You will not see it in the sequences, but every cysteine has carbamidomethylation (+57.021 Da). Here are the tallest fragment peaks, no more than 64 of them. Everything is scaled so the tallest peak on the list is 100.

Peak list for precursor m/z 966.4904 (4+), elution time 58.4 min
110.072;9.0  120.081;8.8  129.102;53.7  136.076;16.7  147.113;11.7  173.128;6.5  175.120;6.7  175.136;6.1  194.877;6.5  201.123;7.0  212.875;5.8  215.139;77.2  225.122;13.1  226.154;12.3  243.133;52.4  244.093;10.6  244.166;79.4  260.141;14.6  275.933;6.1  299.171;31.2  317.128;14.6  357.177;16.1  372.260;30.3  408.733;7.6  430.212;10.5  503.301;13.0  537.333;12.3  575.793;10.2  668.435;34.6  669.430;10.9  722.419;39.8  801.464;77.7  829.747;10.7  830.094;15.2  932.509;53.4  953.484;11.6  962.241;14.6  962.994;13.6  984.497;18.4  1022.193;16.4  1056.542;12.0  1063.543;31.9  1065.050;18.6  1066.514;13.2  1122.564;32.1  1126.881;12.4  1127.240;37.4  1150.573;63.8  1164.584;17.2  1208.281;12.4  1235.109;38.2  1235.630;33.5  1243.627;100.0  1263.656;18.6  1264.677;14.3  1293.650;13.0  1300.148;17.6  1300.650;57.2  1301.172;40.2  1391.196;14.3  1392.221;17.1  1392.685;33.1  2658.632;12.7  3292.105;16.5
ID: EIIQDVTLHDLDVANARPQGGQ(deam)DILSMMGQLMKPK (0.35); alternatively EIIQDVTLHDLDVAN(deam)ARPQGGQDILSMMGQLMKPK (0.30); alternatively EIIQDVTLHDLDVANARPQ(deam)GGQDILSMMGQLMKPK (0.20); alternatively EIIQDVTLHDLDVANARPQGGQDILSMMGQLMKPK as its M+1 isotope (0.15)
Source protein: RuvB-like 1 (RUVBL1, Q9Y265)
Protein positions: 233-267
Species: Homo sapiens
Measured neutral mass: 3861.932 Da
Peak labels, assuming the first: 244.166 [y2] | 801.464 [y7] | 215.139 [a2] | 1150.573 [y10] | 1300.650 [b24(2+)] | 129.102 [y1-H2O] | 932.509 [y8] | 243.133 [b2] | 1235.109 [b23-H2O(2+)] | 1127.240 [y31(3+)] | 1392.685 [b12] | 1063.543 [y9] | 299.171 [int GQL] | 372.260 [y3] | 1065.050 [b19(2+)] | 1263.656 [y11] | 984.497 [y27(3+)] | 1164.584 [b10] | 1392.221 [b26-NH3(2+)] | 1022.193 [y28(3+)] | 357.177 [int IQD] | 260.141 [int MK] | 962.241 [p-NH3(4+)] | 317.128 [int MGQ] | 225.122 [b2-H2O] | 1293.650 [y24(2+)] | 503.301 [y4] | 226.154 [y2-H2O] | 1056.542 [b19-NH3(2+)] | 147.113 [y1] | 829.747 [b23(3+)] | 244.093 [int QD] | 430.212 [int MGQL] | 575.793 [y10(2+)] | 110.072 [imm H] | 201.123 [int VT] | 173.128 [int VT-CO]

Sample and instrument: The sample derives from Homo sapiens. Digestion protease: trypsin. Method used for fragmentation: HCD.